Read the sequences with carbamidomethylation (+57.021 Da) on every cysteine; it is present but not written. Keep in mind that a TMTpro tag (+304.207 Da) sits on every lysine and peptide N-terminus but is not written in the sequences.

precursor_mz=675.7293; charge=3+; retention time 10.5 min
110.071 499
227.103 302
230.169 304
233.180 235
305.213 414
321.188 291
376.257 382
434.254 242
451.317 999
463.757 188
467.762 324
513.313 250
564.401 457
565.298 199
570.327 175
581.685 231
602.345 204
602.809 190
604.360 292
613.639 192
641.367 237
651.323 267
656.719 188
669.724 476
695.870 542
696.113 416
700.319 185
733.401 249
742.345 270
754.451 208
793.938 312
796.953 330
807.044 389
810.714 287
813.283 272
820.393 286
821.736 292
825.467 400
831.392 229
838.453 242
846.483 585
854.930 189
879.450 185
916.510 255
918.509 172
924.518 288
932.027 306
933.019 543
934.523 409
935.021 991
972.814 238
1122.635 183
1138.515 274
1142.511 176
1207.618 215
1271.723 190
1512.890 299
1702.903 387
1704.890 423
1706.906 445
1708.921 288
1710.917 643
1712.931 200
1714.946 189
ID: AHQLWLSVEALK with a sodium ion in place of a proton (+21.982 Da) (unlocalised) (strong, 90%)
Protein's organism: Homo sapiens | Measured neutral mass: 2024.166 Da
Annotated peaks: 110.07 [imm(H)], 305.21 [tag ion], 321.19 [b3(2+)], 376.26 [b1], 451.32 [y1], 513.31 [b2], 564.40 [y2], 641.37 [b3], 669.72 [prec-H2O(3+)], 695.87 [b9(2+)], 754.45 [b4], 825.47 [y11(2+)], 1122.64 [b7-H2O], 1271.72 [y8], 1512.89 [y10]

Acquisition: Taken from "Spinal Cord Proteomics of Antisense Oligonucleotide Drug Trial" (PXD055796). The sample was sourced from Homo sapiens. Conditions of this sample: run type: fraction series; material: spinal cord tissue; extract: high-pH reversed-phase peptide fraction; fraction: 25. Protease for the digest: trypsin. Spectra from Orbitrap Astral, fragmentation method HCD.